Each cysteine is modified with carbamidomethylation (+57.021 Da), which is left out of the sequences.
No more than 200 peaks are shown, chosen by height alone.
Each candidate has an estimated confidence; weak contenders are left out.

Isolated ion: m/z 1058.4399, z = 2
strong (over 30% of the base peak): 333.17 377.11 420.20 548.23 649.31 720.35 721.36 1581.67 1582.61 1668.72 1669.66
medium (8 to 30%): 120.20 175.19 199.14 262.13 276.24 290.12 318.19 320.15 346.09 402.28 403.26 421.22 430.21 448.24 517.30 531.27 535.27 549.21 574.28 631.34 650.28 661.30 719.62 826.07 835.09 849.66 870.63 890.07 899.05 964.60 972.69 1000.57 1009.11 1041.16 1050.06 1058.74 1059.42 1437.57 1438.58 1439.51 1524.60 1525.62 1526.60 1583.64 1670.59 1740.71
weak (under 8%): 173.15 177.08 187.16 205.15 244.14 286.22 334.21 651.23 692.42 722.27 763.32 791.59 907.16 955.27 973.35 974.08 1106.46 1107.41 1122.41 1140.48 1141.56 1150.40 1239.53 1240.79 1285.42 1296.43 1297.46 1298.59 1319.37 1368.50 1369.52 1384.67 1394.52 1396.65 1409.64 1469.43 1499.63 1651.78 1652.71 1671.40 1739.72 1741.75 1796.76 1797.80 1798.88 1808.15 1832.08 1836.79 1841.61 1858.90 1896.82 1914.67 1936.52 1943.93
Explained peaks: y1 +R at 175.19 | y2 +D at 290.12 | y5 +M(ox)DP at 649.31 | y6 +A at 720.35 | y13 at 1581.67 | y13²⁺ at 791.59 | y14 +S at 1668.72 | y14²⁺ at 835.09 | y15 +Q at 1796.76 | y15²⁺ at 899.05 | b3 +M(ox)AT at 320.15 | b4 +Q at 448.24 | b5 +S at 535.27 | b6 +D at 650.28 | b7 +L at 763.32 | b12 at 1396.65 | y5-H2O at 631.34 | y14-NH3 at 1651.78 | y14-H2O²⁺ at 826.07 | y15-H2O²⁺ at 890.07 | b4-H2O at 430.21 | b5-H2O at 517.30 | a1 at 120.20 | a4 at 420.20 | b6 13C at 651.23 | y6 13C at 721.36 | y14-NH3 13C at 1652.71 | y14 13C at 1669.66 | y15 13C at 1797.80
Proposed sequence: M(ox)ATQSDLMELEMAM(ox)DPDR (85%); alternatively M(ox)ATQSDLM(ox)ELEMAMDPDR (10%)
Mass error: +1.1 ppm
Explained intensity: 44%
Bonds covered: 9 of 17
From protein: Catenin beta-1 (ctnnb1, F1QGH7)
Position in protein: 1-18
Precursor neutral mass: 2114.865 Da
Stretches of unproven order: M1-T3, M8-M12, M14-P16

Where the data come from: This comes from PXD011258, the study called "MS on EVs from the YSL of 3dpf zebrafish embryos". Source species: Danio rerio. Conditions of this sample: material: extracellular vesicles. The peptides result from digestion with trypsin. The spectra come from LTQ Orbitrap, and fragmentation was by HCD. The fragment scans are low resolution (about ±0.5 m/z).